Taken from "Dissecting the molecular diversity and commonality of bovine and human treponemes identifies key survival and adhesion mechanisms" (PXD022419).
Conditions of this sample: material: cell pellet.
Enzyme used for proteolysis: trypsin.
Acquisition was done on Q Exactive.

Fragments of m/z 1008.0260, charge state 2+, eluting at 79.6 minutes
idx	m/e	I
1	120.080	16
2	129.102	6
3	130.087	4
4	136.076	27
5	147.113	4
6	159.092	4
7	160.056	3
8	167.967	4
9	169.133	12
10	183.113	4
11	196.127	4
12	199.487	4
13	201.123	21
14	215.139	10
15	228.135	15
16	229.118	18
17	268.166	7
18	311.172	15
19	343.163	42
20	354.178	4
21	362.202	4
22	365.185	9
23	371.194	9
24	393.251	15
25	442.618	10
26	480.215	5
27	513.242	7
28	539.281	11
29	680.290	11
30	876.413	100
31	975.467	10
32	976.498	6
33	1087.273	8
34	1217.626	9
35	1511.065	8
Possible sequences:
#1 DLNLTIEQLVPVAEDSMK - 0.90
Theoretical neutral mass: 2014.0293 Da; Bond coverage: 8 of 17; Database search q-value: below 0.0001; Source protein: Alcohol dehydrogenase, iron-dependent (FUT82_01120, A0A0B7GWS6); Observed mass: 2014.037 Da; Residues whose order the peaks leave open: D1-L2, L4-L9, P11-V12, A13-E14, S16-M17
Marked peaks: 129.10 -> y1-H2O, 130.09 -> y1-NH3, 147.11 -> y1, 201.12 -> a2, 215.14 -> LT internal, 228.14 -> LN internal, 229.12 -> b2, 268.17 -> PVA internal, 343.16 -> b3, 365.19 -> y3, 371.19 -> IEQ internal, 480.22 -> y4, 539.28 -> b5-H2O, 680.29 -> y6, 876.41 -> y8, 975.47 -> y9